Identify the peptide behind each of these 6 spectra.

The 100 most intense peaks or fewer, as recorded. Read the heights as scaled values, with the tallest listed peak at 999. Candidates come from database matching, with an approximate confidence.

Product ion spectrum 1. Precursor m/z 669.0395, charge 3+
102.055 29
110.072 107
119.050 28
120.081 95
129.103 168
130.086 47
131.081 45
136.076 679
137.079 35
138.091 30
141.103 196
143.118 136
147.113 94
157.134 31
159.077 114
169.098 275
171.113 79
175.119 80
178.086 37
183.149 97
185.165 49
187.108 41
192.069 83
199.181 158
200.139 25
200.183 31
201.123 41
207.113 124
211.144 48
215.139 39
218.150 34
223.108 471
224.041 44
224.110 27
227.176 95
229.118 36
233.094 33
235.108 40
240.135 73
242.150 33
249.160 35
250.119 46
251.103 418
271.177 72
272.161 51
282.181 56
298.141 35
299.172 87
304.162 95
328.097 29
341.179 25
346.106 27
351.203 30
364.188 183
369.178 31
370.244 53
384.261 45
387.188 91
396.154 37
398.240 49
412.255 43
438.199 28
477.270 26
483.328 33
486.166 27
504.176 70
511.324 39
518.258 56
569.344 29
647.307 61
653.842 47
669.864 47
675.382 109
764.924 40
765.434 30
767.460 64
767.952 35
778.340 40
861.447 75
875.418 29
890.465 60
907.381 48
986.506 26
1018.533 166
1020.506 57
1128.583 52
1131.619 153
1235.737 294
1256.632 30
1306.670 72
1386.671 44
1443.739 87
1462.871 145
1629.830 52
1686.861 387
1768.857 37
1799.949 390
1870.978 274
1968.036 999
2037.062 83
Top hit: SYIIVGAGILGASTAYHLAK (prob. 0.90)
Share of listed intensity explained: 30%
Residues the ladder does not order: S1-Y2, V5-I9, G11-A12, S13-L18
Assigned peaks: {"147.113": "y1", "218.150": "y2", "890.465": "y8", "1018.533": "y10", "1131.619": "y11", "764.924": "y16 2+", "251.103": "b2", "364.188": "b3", "477.270": "b4", "129.103": "y1-H2O", "130.086": "y1-NH3", "200.139": "y2-H2O", "201.123": "y2-NH3", "233.094": "b2-H2O", "223.108": "a2", "242.150": "int AGI", "299.172": "int GAGI", "110.072": "imm(H)", "136.076": "imm(Y)", "137.079": "imm(Y) M+1", "224.110": "a2 M+1"}

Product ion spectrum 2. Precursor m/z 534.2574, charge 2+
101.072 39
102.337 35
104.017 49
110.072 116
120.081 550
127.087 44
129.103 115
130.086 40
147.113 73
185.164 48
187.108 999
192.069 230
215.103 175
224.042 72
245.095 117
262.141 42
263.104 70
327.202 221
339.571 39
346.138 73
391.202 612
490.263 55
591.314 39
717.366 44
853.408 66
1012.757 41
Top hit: DVFDTVPM[Oxidation]K (prob. 0.99)
Share of listed intensity explained: 78%
Residues the ladder does not order: D1-V2, F3-D4, P7-M8
Assigned peaks: {"147.113": "y1", "391.202": "y3", "490.263": "y4", "591.314": "y5", "853.408": "y7", "215.103": "b2", "129.103": "y1-H2O", "130.086": "y1-NH3", "327.202": "y3-CH4SO", "187.108": "a2", "245.095": "int PM[Oxidation]", "263.104": "int FD", "120.081": "imm(F)"}

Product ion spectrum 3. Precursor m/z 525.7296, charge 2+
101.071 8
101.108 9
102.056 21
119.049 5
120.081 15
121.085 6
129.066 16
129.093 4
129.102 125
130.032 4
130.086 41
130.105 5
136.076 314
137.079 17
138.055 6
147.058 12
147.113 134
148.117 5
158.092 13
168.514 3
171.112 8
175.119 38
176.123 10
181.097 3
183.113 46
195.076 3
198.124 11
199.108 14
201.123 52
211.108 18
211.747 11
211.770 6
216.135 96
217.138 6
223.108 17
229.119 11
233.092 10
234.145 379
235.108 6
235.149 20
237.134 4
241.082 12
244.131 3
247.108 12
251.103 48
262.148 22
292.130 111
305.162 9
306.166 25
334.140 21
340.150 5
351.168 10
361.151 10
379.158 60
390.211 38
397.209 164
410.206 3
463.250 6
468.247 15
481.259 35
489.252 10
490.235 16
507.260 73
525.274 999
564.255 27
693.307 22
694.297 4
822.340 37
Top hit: EVEEC[+71.0371]GASR (prob. 0.90)
Assigned peaks: {"175.119": "y1", "262.148": "y2", "390.211": "y4", "564.255": "y5", "693.307": "y6", "822.340": "y7", "229.119": "b2", "158.092": "y1-NH3", "211.108": "b2-H2O", "340.150": "b3-H2O", "102.056": "a1", "201.123": "a2", "176.123": "y1 M+1"}

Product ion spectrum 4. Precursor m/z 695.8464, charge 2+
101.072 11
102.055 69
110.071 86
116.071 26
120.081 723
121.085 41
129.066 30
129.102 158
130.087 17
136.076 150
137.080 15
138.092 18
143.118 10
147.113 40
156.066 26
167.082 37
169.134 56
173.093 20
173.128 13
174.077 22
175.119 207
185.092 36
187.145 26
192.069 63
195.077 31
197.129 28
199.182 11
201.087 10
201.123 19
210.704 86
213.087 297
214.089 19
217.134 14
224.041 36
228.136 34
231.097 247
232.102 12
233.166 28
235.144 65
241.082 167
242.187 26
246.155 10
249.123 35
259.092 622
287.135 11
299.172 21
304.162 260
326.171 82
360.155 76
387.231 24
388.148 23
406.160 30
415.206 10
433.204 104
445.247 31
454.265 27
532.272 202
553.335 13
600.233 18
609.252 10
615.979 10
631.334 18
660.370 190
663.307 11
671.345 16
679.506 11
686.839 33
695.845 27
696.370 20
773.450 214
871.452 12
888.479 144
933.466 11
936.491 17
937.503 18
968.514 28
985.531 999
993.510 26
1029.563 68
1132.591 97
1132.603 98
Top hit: EEFPDLKVEER (prob. 0.99)
Share of listed intensity explained: 76%
Residues the ladder does not order: none
Assigned peaks: {"175.119": "y1", "304.162": "y2", "433.204": "y3", "532.272": "y4", "660.370": "y5", "773.450": "y6", "387.231": "y6 2+", "888.479": "y7", "985.531": "y8", "1132.603": "y9", "259.092": "b2", "406.160": "b3", "287.135": "y2-NH3", "871.452": "y7-NH3", "968.514": "y8-NH3", "241.082": "b2-H2O", "388.148": "b3-H2O", "600.233": "b5-H2O", "102.055": "a1", "231.097": "a2", "686.839": "p-H2O 2+", "695.845": "p 2+", "185.092": "int PD-CO", "213.087": "int PD", "242.187": "int LK", "326.171": "int PDL", "360.155": "int FPD", "454.265": "int PDLK", "553.335": "int PDLKV", "120.081": "imm(F)", "121.085": "imm(F) M+1", "214.089": "int PD M+1", "232.102": "a2 M+1"}

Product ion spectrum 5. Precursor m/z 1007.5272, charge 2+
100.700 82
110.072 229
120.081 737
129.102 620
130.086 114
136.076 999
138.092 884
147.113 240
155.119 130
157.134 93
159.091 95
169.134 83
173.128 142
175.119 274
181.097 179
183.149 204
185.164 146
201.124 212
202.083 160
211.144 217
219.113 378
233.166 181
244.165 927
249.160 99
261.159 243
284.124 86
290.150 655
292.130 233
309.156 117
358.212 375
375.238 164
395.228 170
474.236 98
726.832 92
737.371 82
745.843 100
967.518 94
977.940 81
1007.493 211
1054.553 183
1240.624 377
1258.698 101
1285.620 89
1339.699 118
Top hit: FAALNSAVWSGGSFIYVPK (prob. 0.90)
Share of listed intensity explained: 57%
Residues the ladder does not order: F1-A2, L4-A7, G11-V17
Assigned peaks: {"147.113": "y1", "244.165": "y2", "967.518": "y9", "1054.553": "y10", "1240.624": "y11", "1339.699": "y12", "219.113": "b2", "290.150": "b3", "129.102": "y1-H2O", "130.086": "y1-NH3", "202.083": "int NS", "233.166": "int FI-CO", "261.159": "int FI", "292.130": "int GSF", "120.081": "imm(F)", "136.076": "imm(Y)", "159.091": "imm(W)"}

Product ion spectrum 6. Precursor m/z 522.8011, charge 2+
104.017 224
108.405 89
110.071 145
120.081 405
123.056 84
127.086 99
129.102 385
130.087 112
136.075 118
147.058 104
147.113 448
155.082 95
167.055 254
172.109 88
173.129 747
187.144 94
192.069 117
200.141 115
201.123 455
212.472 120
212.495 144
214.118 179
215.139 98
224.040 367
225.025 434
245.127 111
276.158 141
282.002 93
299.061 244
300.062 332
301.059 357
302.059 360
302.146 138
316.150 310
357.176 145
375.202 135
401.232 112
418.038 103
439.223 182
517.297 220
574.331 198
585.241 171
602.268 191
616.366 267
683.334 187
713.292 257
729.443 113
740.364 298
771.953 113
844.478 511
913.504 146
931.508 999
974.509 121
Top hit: ISDLVQEIK (prob. 0.99)
Share of listed intensity explained: 40%
Residues the ladder does not order: Q6-I8
Assigned peaks: {"147.113": "y1", "517.297": "y4", "616.366": "y5", "729.443": "y6", "844.478": "y7", "931.508": "y8", "201.123": "b2", "316.150": "b3", "129.102": "y1-H2O", "130.087": "y1-NH3", "913.504": "y8-H2O", "173.129": "a2", "357.176": "int VQE"}

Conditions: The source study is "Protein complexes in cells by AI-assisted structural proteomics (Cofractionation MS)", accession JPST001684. The origin of the sample is Bacillus subtilis subsp. subtilis str. 168. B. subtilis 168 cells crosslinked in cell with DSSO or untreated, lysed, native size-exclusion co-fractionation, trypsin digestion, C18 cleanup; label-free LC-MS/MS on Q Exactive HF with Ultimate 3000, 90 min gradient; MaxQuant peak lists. Protein digestion was performed with trypsin.